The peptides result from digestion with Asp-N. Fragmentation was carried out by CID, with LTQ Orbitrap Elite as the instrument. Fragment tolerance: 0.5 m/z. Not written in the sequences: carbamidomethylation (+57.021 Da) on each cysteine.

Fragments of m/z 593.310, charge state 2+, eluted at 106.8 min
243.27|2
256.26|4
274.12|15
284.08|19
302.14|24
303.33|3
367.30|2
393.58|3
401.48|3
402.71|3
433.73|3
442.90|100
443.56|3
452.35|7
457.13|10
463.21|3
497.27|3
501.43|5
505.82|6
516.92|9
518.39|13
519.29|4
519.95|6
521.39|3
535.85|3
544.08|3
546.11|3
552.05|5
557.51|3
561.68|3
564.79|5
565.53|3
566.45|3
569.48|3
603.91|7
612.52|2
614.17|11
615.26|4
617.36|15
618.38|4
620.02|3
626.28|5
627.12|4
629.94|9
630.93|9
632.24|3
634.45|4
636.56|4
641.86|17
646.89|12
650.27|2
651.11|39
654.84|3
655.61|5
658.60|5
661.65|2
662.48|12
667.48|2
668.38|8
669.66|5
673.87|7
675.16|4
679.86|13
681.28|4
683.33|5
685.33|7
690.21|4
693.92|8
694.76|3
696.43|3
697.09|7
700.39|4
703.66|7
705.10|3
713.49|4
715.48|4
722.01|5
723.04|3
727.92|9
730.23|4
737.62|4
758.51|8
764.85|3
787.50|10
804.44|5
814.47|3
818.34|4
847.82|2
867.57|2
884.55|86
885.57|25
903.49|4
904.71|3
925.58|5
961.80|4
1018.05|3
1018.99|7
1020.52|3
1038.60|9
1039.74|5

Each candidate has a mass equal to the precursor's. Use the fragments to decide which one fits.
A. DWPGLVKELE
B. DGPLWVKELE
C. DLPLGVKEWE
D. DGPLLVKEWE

It's A: DWPGLVKELE. Matched b and y ions per candidate: 14 for A, 10 for B, 6 for C and 7 for D.

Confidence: near certain, 99%
Peak assignments:
274.12 → a2
284.08 → b2-H2O
302.14 → b2
442.90 → y8^2
518.39 → y4
519.29 → y4 13C
617.36 → y5
618.38 → y5 13C
668.38 → b6
713.49 → y6-NH3
787.50 → y7
884.55 → y8
885.57 → y8 13C
925.58 → b8
1038.60 → b9
1039.74 → b9 13C